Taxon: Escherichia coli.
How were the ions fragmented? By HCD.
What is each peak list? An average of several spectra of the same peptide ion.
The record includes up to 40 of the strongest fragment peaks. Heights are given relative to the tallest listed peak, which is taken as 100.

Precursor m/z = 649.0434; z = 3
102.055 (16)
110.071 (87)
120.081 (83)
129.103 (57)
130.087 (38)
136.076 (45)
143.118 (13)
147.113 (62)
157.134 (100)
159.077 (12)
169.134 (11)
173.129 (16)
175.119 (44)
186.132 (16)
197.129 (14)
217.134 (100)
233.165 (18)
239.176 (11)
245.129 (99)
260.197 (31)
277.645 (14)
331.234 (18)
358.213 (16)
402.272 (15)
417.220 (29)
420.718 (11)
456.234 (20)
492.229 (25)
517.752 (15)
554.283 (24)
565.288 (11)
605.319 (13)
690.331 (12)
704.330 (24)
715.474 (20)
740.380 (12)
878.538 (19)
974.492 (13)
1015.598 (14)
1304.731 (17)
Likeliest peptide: IAVPFISTTHYSLLAALK
ID confidence: 90%
PTMs: none
Monoisotopic mass: 1944.1084 Da
Matched intensity: 70%
Protein: Taurine-binding periplasmic protein (tauA, Q47537)
Position in protein: 125-142
Species: Escherichia coli
Order not fixed by the main ion series: I1-I6, S7-T9, S12-L14
Annotated peaks:
ion	m/z
imm(H)	110.071
imm(F)	120.081
y1-H2O	129.103
y1-NH3	130.087
imm(Y)	136.076
y1	147.113
a2	157.134
internal VP-CO	169.134
internal VP	197.129
internal PF-CO	217.134
internal PF	245.129
y2	260.197
y3	331.234
internal PFI	358.213
y4	402.272
y7	715.474
y8	878.538
y9	1015.598
y12	1304.731